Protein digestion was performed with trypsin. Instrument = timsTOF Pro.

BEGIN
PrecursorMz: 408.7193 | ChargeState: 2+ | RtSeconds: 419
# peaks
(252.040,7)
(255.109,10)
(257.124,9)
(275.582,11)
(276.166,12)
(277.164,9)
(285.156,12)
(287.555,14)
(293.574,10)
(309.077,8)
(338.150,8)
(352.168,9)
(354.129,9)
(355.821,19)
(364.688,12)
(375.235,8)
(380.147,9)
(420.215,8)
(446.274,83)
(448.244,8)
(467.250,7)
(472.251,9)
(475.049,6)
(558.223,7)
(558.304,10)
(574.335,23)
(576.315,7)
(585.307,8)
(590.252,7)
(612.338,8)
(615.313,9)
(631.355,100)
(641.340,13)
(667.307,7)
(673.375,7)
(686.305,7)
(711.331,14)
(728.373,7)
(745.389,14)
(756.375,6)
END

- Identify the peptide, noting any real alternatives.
    ANGQAVTR 99%

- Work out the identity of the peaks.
  257.124 [GQA internal] | 276.166 [y2] | 364.688 [y7-17(2+)] | 375.235 [y3] | 446.274 [y4] | 574.335 [y5] | 631.355 [y6] | 728.373 [y7-17] | 745.389 [y7]

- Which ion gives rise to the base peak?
  The peak at m/z 631.355 is assigned to y6, which represents the last 6 residues (GQAVTR), charge 1+.

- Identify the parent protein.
  Methane oxygenase, PmoA family (CCNA_01600, A0A0H3C711), residues 251 to 258.

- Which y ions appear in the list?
  y2, y3, y4, y5, y6 and y7.